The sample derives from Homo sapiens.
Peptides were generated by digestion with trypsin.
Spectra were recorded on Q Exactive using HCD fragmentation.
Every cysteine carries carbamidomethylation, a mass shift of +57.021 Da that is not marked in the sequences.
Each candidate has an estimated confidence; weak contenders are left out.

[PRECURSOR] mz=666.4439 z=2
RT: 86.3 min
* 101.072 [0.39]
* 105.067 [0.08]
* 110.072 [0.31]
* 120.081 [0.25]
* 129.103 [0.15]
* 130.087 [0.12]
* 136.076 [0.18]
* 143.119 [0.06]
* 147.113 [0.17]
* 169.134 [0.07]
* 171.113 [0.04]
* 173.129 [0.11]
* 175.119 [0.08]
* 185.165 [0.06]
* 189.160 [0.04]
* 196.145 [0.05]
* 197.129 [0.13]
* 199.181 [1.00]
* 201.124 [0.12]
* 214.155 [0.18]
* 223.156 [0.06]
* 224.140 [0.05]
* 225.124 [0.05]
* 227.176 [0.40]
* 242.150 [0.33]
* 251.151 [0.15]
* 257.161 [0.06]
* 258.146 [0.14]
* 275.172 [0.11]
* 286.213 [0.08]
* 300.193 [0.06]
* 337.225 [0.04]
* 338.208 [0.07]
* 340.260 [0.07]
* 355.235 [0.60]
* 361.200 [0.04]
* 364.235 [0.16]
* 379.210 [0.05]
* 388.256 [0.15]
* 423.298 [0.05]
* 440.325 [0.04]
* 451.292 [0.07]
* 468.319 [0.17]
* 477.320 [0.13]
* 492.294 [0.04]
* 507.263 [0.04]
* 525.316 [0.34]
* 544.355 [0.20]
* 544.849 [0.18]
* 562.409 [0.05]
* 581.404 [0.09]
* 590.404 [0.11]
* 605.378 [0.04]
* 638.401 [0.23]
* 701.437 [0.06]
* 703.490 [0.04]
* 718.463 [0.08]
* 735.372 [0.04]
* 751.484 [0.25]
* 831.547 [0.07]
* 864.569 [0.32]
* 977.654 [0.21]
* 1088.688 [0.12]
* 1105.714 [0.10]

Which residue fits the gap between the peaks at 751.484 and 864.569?
The residue matching the gap of 113.085 is leucine or isoleucine (L/I), residue mass 113.084.

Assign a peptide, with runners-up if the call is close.
LIQLLLLHLQK
Match confidence: almost certain, 99%
Lower-ranked matches: nothing close

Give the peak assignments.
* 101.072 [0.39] immonium Q
* 105.067 [0.08] n/a
* 110.072 [0.31] immonium H
* 120.081 [0.25] n/a
* 129.103 [0.15] y1-H2O
* 130.087 [0.12] y1-NH3
* 136.076 [0.18] n/a
* 143.119 [0.06] n/a
* 147.113 [0.17] y1
* 169.134 [0.07] n/a
* 171.113 [0.04] n/a
* 173.129 [0.11] n/a
* 175.119 [0.08] n/a
* 185.165 [0.06] n/a
* 189.160 [0.04] n/a
* 196.145 [0.05] n/a
* 197.129 [0.13] n/a
* 199.181 [1.00] a2
* 201.124 [0.12] n/a
* 214.155 [0.18] internal IQ-CO
* 223.156 [0.06] internal LH-CO
* 224.140 [0.05] n/a
* 225.124 [0.05] n/a
* 227.176 [0.40] b2
* 242.150 [0.33] internal IQ
* 251.151 [0.15] internal LH
* 257.161 [0.06] y2-H2O
* 258.146 [0.14] y2-NH3
* 275.172 [0.11] y2
* 286.213 [0.08] n/a
* 300.193 [0.06] n/a
* 337.225 [0.04] b3-H2O
* 338.208 [0.07] b3-NH3
* 340.260 [0.07] internal LLL
* 355.235 [0.60] b3
* 361.200 [0.04] n/a
* 364.235 [0.16] internal LLH
* 379.210 [0.05] internal HLQ
* 388.256 [0.15] y3
* 423.298 [0.05] n/a
* 440.325 [0.04] a4
* 451.292 [0.07] b4-NH3
* 468.319 [0.17] b4
* 477.320 [0.13] internal LLLH
* 492.294 [0.04] internal LHLQ
* 507.263 [0.04] n/a
* 525.316 [0.34] y4
* 544.355 [0.20] n/a
* 544.849 [0.18] y9-NH3^2+
* 562.409 [0.05] n/a
* 581.404 [0.09] b5
* 590.404 [0.11] n/a
* 605.378 [0.04] n/a
* 638.401 [0.23] y5
* 701.437 [0.06] n/a
* 703.490 [0.04] n/a
* 718.463 [0.08] n/a
* 735.372 [0.04] n/a
* 751.484 [0.25] y6
* 831.547 [0.07] n/a
* 864.569 [0.32] y7
* 977.654 [0.21] y8
* 1088.688 [0.12] y9-NH3
* 1105.714 [0.10] y9

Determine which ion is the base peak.
The identity of the m/z 199.181 peak is a2: the first 2 residues (LI), charge 1+, minus CO.